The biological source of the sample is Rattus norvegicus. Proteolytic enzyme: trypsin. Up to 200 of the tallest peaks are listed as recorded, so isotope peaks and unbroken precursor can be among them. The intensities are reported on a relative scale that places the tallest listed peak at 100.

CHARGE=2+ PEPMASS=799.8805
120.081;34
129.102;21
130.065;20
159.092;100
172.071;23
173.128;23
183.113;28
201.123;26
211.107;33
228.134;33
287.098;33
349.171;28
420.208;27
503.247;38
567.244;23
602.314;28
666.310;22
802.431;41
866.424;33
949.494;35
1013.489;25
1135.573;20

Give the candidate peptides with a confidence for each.
LNGDWFSIVM(+15.99)ASDK (0.99)

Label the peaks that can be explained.
| m/z | ion |
|---|---|
| 120.08 | imm F |
| 129.10 | y1-H2O |
| 159.09 | imm W |
| 172.07 | int. NG |
| 173.13 | int. SI-CO |
| 183.11 | int. SI-H2O |
| 201.12 | int. SI |
| 211.11 | b2-NH3 |
| 228.13 | b2 |
| 287.10 | int. NGD |
| 349.17 | y3 |
| 420.21 | y4 |
| 503.25 | y5-CH4SO |
| 567.24 | y5 |
| 602.31 | y6-CH4SO |
| 666.31 | y6 |
| 802.43 | y8-CH4SO |
| 866.42 | y8 |
| 949.49 | y9-CH4SO |
| 1013.49 | y9 |
| 1135.57 | y10-CH4SO |

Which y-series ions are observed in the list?
y3, y4, y5, y6, y8 and y9.